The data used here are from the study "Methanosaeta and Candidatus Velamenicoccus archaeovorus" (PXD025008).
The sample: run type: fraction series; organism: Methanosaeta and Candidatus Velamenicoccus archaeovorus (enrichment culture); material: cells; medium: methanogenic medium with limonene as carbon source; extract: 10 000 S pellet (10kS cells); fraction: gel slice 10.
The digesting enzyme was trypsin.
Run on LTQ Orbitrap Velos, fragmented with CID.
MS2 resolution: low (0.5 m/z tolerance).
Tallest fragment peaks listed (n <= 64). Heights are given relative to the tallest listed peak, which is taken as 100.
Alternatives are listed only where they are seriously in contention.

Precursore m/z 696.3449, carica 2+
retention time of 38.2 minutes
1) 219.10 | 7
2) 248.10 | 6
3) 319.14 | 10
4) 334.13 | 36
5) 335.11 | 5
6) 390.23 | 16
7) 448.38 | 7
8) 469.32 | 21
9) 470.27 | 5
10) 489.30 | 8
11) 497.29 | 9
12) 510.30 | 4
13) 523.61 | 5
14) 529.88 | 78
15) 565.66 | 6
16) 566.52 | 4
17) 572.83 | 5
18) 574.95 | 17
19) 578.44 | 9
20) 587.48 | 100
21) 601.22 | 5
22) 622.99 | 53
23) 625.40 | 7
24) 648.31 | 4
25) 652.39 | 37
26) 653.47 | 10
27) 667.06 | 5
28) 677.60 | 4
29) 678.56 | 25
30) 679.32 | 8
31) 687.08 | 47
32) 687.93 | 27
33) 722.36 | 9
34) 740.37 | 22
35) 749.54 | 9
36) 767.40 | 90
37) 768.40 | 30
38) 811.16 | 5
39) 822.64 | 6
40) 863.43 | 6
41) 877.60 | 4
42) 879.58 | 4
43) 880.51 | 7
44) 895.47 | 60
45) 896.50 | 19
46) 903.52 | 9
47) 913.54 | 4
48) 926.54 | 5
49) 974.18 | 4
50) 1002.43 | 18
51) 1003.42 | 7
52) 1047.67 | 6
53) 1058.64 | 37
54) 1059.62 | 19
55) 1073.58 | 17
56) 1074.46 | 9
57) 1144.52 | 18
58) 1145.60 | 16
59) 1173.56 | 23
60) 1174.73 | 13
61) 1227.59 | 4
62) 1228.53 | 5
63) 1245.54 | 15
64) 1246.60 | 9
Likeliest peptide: FADYKDYVAATK
Reliability: 99%
Modifications: none
Elemental formula: C65H94N14O20
Matched intensity: 81%
Bonds covered: 11 of 11
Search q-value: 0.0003
Observed mass: 1390.675 Da
Residues whose order the peaks leave open: none
Explained peaks:
* 587.48 = y10++
* 767.40 = y7
* 529.88 = y9++
* 895.47 = y8
* 622.99 = y11++
* 687.08 = parent-H2O++
* 1058.64 = y9
* 652.39 = y6
* 334.13 = b3
* 768.40 = y7 M+1
* 1173.56 = y10
* 740.37 = b6
* 896.50 = y8 M+1
* 1059.62 = y9 M+1
* 1144.52 = b10
* 1002.43 = b8
* 1073.58 = b9
* 390.23 = y4
* 1145.60 = b10 M+1
* 1245.54 = b11
* 1174.73 = y10 M+1
* 653.47 = y6 M+1
* 319.14 = y3
* 903.52 = b7
* 1246.60 = b11 M+1
* 1074.46 = b9 M+1
* 722.36 = b6-H2O
* 497.29 = b4
* 578.44 = y10-H2O++
* 489.30 = y5
* 625.40 = b5
* 448.38 = y8++
* 1003.42 = b8 M+1
* 219.10 = b2
* 248.10 = y2
* 1228.53 = b11-NH3
* 877.60 = y8-H2O